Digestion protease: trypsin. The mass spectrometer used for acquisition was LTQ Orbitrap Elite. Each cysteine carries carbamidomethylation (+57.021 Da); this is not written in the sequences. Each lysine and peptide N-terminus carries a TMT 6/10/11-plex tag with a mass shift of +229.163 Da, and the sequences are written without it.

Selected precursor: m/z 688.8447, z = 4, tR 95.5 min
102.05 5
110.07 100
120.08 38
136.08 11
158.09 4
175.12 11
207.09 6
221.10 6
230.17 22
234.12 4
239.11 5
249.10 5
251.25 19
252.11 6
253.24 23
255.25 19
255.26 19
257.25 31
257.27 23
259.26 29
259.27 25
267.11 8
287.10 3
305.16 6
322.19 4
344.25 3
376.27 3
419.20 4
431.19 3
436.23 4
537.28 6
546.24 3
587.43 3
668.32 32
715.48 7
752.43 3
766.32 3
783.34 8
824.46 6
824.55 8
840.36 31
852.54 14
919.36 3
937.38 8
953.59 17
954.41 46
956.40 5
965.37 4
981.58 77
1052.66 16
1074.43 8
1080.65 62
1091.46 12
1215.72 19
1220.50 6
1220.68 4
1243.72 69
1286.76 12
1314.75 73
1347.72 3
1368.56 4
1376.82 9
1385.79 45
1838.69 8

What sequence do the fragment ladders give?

The precursor m/z of 688.8447 at charge 4+ translates to a neutral mass of 2751.350 Da.

Reading the y ions from the C-terminus, with water plus a proton (19.018) as the start:
y1 175.12: +156.10 = R
y2 322.19: +147.07 = F
y3 436.23: +114.04 = N
y4 537.28: +101.05 = T
y5 668.32: +131.04 = M
y6 783.34: +115.02 = D
y7 840.36: +57.02 = G
y8 954.41: +114.05 = N
y9 1091.46: +137.05 = H
y10 1220.50: +129.04 = E
Last y ion to whole peptide (MH+): 1531.86 = an unassigned stretch

b ions in order from the N-terminus, measured from a proton (1.007):
b1 587.43: +586.42 = K(+229.16) with the terminal +229.16
b2 715.48: +128.05 = Q
b3 852.54: +137.06 = H
b4 981.58: +129.04 = E
b5 1080.65: +99.07 = V
b6 1243.72: +163.07 = Y
b7 1314.75: +71.03 = A
b8 1385.79: +71.04 = A

Joining the ladders at b 1385.79 and y 1220.50: 147.07 = F

The matched sequence, KQHEVYAAFEHNGDMTNFR, has a theoretical mass of 2751.359 Da.

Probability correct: 0.99
Annotation:
102.05: immonium E
110.07: immonium H
120.08: immonium F
136.08: immonium Y
158.09: y1-NH3
175.12: y1
230.17: intact tag
239.11: int. HE-CO
249.10: int. HE-H2O
252.11: int. HN
267.11: int. HE
287.10: int. NGD
305.16: y2-NH3
322.19: y2
419.20: y3-NH3
436.23: y3
537.28: y4
546.24: y9^2
587.43: b1
668.32: y5
715.48: b2
766.32: y6-NH3
783.34: y6
824.55: a3
840.36: y7
852.54: b3
937.38: y8-NH3
953.59: a4
954.41: y8
981.58: b4
1052.66: a5
1074.43: y9-NH3
1080.65: b5
1091.46: y9
1215.72: a6
1220.50: y10
1243.72: b6
1286.76: a7
1314.75: b7
1385.79: b8